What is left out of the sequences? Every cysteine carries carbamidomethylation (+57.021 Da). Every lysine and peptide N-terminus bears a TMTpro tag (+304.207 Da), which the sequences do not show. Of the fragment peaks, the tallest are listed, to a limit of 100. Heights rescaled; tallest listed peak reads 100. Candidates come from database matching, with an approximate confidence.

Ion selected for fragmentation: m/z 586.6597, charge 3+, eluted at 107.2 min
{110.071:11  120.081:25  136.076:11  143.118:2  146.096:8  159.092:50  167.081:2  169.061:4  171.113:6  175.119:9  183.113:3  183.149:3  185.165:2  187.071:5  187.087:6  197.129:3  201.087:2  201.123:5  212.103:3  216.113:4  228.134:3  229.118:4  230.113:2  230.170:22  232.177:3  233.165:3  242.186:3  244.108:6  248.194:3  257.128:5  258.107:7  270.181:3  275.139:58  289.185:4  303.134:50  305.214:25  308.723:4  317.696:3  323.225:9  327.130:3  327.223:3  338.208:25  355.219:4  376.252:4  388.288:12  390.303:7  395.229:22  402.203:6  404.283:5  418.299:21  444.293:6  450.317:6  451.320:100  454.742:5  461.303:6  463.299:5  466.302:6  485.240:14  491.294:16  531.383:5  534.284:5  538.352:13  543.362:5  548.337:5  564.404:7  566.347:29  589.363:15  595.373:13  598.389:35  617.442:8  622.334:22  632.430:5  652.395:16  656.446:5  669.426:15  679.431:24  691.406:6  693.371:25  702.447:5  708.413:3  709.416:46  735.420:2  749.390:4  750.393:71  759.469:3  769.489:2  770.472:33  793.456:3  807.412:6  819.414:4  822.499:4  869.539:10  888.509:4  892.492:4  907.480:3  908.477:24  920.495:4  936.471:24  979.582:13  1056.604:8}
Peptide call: WMAGWLGGGSK [secure]
Monoisotopic mass: 1756.9580 Da; Precursor mass error: -0.4 ppm; Matched intensity: 39%; Bond coverage: 10 of 10; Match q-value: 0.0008; Taxon: Mus musculus; Observed mass: 1756.957 Da; Residues whose order the peaks leave open: none
Ion assignments: 159.092 [immonium W]; 228.134 [LGG internal]; 289.185 [y3-H2O++]; 305.214 [cleaved tag]; 317.696 [y4-H2O++]; 451.320 [y1]; 463.299 [a1]; 491.294 [b1]; 538.352 [y2]; 595.373 [y3]; 622.334 [b2]; 652.395 [y4]; 691.406 [y5-H2O]; 693.371 [b3]; 709.416 [y5]; 750.393 [b4]; 822.499 [y6]; 908.477 [a5]; 936.471 [b5]

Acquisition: Sample from Mus musculus. The sample: material: chondrocytes; extract: total protein (unenriched); fraction: 05. Digestion protease: trypsin. Instrument of acquisition: Orbitrap Fusion Lumos.